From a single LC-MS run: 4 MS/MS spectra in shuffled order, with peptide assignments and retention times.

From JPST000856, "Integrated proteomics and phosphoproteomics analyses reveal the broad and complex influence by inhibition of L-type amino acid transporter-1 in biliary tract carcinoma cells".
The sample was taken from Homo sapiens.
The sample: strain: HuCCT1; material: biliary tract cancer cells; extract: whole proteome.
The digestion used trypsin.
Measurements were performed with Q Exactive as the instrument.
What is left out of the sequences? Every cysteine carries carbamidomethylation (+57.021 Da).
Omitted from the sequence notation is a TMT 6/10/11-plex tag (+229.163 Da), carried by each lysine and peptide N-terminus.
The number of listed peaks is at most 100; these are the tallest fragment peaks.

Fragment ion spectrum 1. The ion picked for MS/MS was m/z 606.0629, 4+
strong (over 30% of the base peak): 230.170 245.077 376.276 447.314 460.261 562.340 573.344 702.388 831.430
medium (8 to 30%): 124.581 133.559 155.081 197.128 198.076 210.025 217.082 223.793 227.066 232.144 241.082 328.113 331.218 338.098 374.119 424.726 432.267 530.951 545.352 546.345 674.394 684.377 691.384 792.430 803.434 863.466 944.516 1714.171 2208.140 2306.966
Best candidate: TQ(+0.98)LEELEDELQATEDAK
Reliability: 99%
Labelled peaks: int. ED-CO 217.08; int. ED-H2O 227.07; tag ion 230.17; int. ED 245.08; b1 331.22; int. EDE 374.12; y1 376.28; a2 432.27; y2 447.31; b2 460.26; a3 545.35; y3 562.34; b3 573.34; a4 674.39; b4-H2O 684.38; y4 691.38; b4 702.39; y5 792.43; a5 803.43; b5 831.43; y6 863.47; b6 944.52
Elution time: 138.5 minutes

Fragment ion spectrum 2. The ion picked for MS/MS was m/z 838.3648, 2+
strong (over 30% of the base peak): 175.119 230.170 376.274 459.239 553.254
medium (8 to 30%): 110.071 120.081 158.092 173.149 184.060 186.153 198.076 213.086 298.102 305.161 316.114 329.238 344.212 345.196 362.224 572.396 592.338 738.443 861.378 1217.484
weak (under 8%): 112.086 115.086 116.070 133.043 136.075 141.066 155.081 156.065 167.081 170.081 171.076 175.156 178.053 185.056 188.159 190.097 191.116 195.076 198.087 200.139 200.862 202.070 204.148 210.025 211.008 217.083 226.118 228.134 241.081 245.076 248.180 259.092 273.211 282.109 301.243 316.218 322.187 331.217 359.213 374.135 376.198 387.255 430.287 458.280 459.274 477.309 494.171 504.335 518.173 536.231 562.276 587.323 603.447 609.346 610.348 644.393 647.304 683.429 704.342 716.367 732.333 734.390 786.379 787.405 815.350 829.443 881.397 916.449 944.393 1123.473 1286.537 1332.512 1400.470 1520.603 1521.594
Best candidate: NN(+0.98)SGEEFDCAFR
Reliability: 95%
Labelled peaks: imm. R-NH3 112.09; imm. F 120.08; imm. C(cam) 133.04; y1-NH3 158.09; y1 175.12; tag ion 230.17; int. GEE-H2O 298.10; y2-NH3 305.16; int. GEE 316.11; a1 316.22; y2 322.19; b1 344.21; y3-NH3 376.20; b2 459.24; int. FDCA 494.17; y4-NH3 536.23; y4 553.25; a5 704.34; b5 732.33; y6 815.35; b6 861.38; y7 944.39; b8 1123.47; y10 1217.48; y11 1332.51
Elution time: 86.3 minutes

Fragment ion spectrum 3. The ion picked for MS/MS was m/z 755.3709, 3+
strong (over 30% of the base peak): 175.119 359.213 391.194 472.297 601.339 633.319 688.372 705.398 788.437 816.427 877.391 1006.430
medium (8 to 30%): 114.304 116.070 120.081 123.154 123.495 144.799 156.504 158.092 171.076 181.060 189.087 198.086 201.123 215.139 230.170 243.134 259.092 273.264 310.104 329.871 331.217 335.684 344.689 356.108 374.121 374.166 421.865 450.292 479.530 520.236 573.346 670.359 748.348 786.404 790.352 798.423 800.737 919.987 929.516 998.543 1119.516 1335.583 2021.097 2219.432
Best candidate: ELESQISELQ(+0.98)EDLESER
Reliability: 99%
Labelled peaks: y1-NH3 158.09; y1 175.12; int. IS 201.12; int. LE-CO 215.14; tag ion 230.17; int. LE 243.13; int. Q(+0.98)E 259.09; a1 331.22; int. Q(+0.98)ED-H2O 356.11; b1 359.21; int. Q(+0.98)ED 374.12; y3-NH3 374.17; y3 391.19; b2 472.30; y4 520.24; a3 573.35; b3 601.34; y5 633.32; b4-H2O 670.36; b4 688.37; y6 748.35; a5 788.44; b5-H2O 798.42; b5 816.43; y7 877.39; b6 929.52; b7-H2O 998.54; y8 1006.43; y9 1119.52; y11 1335.58
Elution time: 141.8 minutes

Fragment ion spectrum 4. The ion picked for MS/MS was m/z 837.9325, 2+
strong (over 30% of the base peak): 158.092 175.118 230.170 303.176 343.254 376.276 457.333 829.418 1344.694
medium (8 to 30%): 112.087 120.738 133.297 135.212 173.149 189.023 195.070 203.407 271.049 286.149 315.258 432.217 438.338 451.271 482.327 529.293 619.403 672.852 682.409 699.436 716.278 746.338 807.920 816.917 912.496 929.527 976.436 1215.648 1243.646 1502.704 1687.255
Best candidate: LRAETEQGEQ(+0.98)QR
Reliability: 98%
Labelled peaks: imm. R-NH3 112.09; y1-NH3 158.09; y1 175.12; tag ion 230.17; y2-NH3 286.15; y2 303.18; a1 315.26; b1 343.25; y3 432.22; b2-NH3 482.33; b7(2+) 529.29; b4-NH3 682.41; b4 699.44; y6 746.34; parent-NH3(2+) 829.42; b6-NH3 912.50; b6 929.53; y8 976.44; a9 1215.65; b9 1243.65
Elution time: 46.4 minutes